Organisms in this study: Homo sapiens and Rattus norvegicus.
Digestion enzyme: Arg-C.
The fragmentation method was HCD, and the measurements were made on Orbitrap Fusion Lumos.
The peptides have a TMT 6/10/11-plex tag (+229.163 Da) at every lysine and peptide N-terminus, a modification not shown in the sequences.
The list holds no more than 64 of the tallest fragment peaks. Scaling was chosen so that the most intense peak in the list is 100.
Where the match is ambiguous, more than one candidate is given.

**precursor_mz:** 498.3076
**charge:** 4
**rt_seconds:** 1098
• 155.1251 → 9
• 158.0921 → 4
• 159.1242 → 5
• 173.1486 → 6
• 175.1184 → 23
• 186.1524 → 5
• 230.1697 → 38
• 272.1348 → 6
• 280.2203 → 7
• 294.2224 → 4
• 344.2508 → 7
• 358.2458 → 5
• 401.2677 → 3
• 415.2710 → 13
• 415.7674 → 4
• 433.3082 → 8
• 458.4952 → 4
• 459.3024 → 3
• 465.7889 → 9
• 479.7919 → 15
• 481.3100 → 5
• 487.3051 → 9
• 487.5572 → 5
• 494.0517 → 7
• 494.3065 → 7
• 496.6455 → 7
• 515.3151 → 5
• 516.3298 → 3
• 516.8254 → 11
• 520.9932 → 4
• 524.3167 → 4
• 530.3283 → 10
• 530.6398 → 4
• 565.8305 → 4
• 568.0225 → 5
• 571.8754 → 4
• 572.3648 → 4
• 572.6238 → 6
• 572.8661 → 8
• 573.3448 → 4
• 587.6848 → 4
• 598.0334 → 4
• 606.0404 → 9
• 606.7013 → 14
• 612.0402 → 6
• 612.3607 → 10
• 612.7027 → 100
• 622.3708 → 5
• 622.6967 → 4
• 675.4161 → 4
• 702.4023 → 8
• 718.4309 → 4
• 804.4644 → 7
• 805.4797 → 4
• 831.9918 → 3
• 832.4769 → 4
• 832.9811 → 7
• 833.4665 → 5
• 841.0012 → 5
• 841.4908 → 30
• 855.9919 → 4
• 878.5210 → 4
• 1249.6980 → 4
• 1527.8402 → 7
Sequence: KGANEATKTLNR
Reliability: 0.99
PTMs: only the fixed ones
Elemental formula: C77[13C]12H155N22[15N]3O25
Monoisotopic mass: 1989.1940 Da
Precursor error: +3.7 ppm
Explained intensity: 34%
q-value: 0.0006
Measured neutral mass: 1989.201 Da
Peaks accounted for:
175.1184: y1
481.3100: y6²⁺
516.8254: y7²⁺
702.4023: y11²⁺
294.2224: b1²⁺
358.2458: b3²⁺
415.2710: b4²⁺
479.7919: b5²⁺
515.3151: b6²⁺
565.8305: b7²⁺
496.6455: b8³⁺
530.3283: b9³⁺
568.0225: b10³⁺
606.0404: b11³⁺
158.0921: y1-NH3
272.1348: y2-NH3
494.0517: prec-NH3⁴⁺
230.1697: whole tag
494.3065: prec-NH3⁴⁺ isotope